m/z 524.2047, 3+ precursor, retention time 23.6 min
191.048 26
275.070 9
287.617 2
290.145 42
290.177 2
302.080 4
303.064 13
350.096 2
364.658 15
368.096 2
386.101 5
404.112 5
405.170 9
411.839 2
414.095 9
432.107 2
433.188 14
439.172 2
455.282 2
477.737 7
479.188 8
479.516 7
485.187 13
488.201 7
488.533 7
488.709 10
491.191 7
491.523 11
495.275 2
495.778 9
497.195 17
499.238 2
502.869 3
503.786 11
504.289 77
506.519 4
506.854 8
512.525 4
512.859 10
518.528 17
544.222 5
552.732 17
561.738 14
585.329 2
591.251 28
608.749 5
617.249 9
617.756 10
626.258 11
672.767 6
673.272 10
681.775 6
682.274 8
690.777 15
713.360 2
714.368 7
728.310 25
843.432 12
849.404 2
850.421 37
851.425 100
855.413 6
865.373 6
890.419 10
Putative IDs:
  (+43.01)-M(+15.99)EEEQHHWDDR: high, 99%
Precursor mass error: +1.3 ppm
Explained intensity: 37%
Protein match: Zinc finger RNA-binding protein (ZFR, Q96KR1)
Organism: Homo sapiens
Peak assignments:
191.048 26 b1
275.070 9 ?
287.617 2 y4-NH3++
290.145 42 y2
290.177 2 ?
302.080 4 b2-H2O
303.064 13 ?
350.096 2 ?
364.658 15 y5++
368.096 2 ?
386.101 5 ?
404.112 5 ?
405.170 9 y3
411.839 2 ?
414.095 9 ?
432.107 2 ?
433.188 14 y6++
439.172 2 int HWD
455.282 2 ?
477.737 7 ?
479.188 8 ?
479.516 7 ?
485.187 13 ?
488.201 7 ?
488.533 7 ?
488.709 10 ?
491.191 7 ?
491.523 11 ?
495.275 2 ?
495.778 9 ?
497.195 17 ?
499.238 2 ?
502.869 3 precursor-CH4SO+++
503.786 11 ?
504.289 77 ?
506.519 4 ?
506.854 8 ?
512.525 4 ?
512.859 10 ?
518.528 17 precursor-NH3+++
544.222 5 ?
552.732 17 y8-H2O++
561.738 14 y8++
585.329 2 ?
591.251 28 y4
608.749 5 ?
617.249 9 y9-H2O++
617.756 10 y9-H2O++ isotope
626.258 11 y9++
672.767 6 ?
673.272 10 ?
681.775 6 y10-H2O++
682.274 8 y10-H2O++ isotope
690.777 15 y10++
713.360 2 ?
714.368 7 ?
728.310 25 y5
843.432 12 ?
849.404 2 ?
850.421 37 ?
851.425 100 ?
855.413 6 ?
865.373 6 y6
890.419 10 ?

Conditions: The sample was taken from Homo sapiens. The sample: strain: BT-474; material: cultured breast cancer cells; extract: full proteome, hydrophilic strong anion exchange fractionation; fraction: 24. Peptides were produced with trypsin as the protease. Tandem mass spectra were obtained by HCD.